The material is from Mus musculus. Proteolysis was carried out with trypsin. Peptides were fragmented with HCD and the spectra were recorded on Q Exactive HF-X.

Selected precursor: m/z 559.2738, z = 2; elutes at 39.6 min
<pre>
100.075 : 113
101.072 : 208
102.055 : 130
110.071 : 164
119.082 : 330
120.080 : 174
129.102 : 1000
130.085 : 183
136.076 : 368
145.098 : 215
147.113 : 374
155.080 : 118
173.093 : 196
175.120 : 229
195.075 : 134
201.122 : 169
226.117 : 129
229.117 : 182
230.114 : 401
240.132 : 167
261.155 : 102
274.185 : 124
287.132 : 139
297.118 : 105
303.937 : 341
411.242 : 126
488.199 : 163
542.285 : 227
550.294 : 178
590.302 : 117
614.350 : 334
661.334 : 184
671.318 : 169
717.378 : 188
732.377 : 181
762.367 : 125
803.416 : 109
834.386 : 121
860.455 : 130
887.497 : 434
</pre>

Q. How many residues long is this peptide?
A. It contains 10 residues.

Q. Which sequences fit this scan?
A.
  EANAAATQWR [firm]

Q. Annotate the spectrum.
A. y1 = 175.120, y4 = 590.302, y5 = 661.334, y6 = 732.377, y7 = 803.416, b3-H2O = 297.118, a1 = 102.055, a2 = 173.093, a3 = 287.132, Q immonium = 101.072

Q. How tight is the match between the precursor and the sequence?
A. We calculate m/z 559.2729, so the error is +1.6 ppm.